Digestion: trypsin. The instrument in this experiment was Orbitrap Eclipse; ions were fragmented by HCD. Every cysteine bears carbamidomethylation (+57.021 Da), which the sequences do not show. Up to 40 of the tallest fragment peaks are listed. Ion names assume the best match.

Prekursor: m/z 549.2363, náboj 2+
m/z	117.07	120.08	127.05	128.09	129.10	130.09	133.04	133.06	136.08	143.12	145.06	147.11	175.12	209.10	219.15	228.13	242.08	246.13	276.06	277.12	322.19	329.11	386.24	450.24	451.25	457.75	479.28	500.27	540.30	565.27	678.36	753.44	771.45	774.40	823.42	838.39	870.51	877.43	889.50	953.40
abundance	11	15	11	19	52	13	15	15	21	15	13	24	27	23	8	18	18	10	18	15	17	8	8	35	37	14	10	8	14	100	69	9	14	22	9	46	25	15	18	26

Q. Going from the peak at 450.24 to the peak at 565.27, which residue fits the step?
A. The residue matching the gap of 115.03 is aspartate (D), residue mass 115.03.

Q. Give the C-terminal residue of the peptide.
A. Arginine (R)

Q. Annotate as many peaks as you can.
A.
175.12	y1
322.19	y2
450.24	y3
565.27	y4
678.36	y5
838.39	y6
953.40	y7
145.06	b2
127.05	b2-18
242.08	b3-18
117.07	a2
276.06	internal-DC
120.08	Imm-F
133.04	Imm-C(cam)

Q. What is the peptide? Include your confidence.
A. {"GSDCIDQFR": "99%"}